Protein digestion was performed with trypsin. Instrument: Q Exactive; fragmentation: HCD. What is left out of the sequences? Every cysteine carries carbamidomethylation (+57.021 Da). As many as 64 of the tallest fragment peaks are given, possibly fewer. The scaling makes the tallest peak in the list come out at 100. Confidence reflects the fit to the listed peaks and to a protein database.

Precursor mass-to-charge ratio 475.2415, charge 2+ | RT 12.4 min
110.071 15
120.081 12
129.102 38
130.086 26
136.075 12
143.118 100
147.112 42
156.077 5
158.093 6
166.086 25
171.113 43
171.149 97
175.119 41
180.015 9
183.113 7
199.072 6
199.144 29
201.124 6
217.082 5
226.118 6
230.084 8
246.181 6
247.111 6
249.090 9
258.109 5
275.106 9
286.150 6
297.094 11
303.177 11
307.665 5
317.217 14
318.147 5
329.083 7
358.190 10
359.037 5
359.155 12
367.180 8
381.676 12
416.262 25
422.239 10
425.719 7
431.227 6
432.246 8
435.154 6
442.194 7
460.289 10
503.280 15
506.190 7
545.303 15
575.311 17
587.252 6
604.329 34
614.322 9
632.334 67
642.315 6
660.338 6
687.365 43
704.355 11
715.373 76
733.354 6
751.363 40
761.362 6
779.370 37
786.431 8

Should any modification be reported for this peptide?
Yes, specifically oxidation on M3.

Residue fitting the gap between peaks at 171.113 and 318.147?
That is a gap of 147.034, so it matches methionine (M) with oxidation (residue mass 147.035).

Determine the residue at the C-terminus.
It is arginine (R).

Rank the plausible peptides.
AVM(+15.99)SELQR
ID confidence: 99%

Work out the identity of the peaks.
175.119 y1, 303.177 y2, 416.262 y3, 545.303 y4, 632.334 y5, 779.370 y6, 171.113 b2, 318.147 b3, 158.093 y1-NH3, 286.150 y2-NH3, 614.322 y5-H2O, 307.665 y5-H2O²⁺, 715.373 y6-CH4SO, 761.362 y6-H2O, 381.676 y6-NH3²⁺, 143.118 a2